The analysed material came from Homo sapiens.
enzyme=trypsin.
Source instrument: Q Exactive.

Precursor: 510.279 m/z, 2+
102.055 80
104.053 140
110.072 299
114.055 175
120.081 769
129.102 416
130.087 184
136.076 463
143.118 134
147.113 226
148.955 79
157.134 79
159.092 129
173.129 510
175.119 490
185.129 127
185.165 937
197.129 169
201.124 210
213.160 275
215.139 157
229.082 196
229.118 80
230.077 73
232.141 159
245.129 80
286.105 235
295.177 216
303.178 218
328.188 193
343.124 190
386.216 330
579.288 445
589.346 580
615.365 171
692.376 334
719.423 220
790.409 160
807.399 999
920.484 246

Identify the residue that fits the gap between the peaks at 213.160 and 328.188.
Between the peaks lies a gap of 115.028, matching aspartate (D), for which the residue mass is 115.027.

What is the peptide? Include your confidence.
VLDIFEQR [0.99]

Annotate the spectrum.
Imm-E 102.06, Imm-F 120.08, y(1)+ 175.12, a(2)+ 185.17, LD-CO internal 201.12, b(2)+ 213.16, LD internal 229.12, y(2)+ 303.18, b(3)+ 328.19, y(4)+ 579.29, y(5)+ 692.38, y(6)+ 807.40, y(7)+ 920.48